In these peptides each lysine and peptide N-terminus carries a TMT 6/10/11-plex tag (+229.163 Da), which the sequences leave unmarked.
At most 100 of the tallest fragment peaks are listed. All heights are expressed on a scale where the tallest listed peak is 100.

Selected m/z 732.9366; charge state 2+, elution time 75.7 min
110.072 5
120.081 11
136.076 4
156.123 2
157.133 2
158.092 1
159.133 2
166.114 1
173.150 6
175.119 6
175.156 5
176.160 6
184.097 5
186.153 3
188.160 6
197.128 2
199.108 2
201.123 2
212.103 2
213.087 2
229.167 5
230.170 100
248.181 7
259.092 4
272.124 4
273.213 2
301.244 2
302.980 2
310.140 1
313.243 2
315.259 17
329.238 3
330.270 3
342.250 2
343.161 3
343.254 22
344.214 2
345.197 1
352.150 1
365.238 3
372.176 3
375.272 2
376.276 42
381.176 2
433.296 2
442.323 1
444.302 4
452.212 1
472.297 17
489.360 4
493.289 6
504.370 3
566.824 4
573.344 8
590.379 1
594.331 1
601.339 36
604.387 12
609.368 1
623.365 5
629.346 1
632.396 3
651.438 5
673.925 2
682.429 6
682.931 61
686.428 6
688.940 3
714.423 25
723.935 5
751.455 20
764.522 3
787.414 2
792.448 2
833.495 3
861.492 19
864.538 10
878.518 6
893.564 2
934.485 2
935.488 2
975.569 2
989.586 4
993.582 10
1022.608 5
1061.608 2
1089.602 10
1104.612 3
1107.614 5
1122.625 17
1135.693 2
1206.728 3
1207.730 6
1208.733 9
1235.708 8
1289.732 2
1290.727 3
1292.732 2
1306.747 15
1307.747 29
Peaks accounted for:
ion	m/z
tag ion	230.170
y1	376.276
b1	343.254
b7	861.492
b2-H2O	472.297
a1	315.259
y9	1122.625
F immonium	120.081
b9	1089.602
precursor-H2O 2+	723.935
y2	489.360
y9-H2O	1104.612
a9	1061.608
y8	975.569
Sequence: IFGGSVADIK
Conf.: 0.99
Alternatives: none
Modified residues: only the fixed ones; Calculated mass: 1463.8754 Da; Precursor error: -11.4 ppm; Cleavages seen: 5 of 9; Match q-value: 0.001; Observed mass: 1463.859 Da

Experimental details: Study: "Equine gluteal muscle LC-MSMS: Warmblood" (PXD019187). The origin of the sample is Equus caballus. Experimental condition: strain: Warmblood; material: gluteus medius muscle; mixed groups: myofibrillar myopathy and control horses in one TMT10 set; extract: RIPA buffer protein extract, tryptic peptides. Digestion: trypsin. The instrument in this experiment was Q Exactive HF.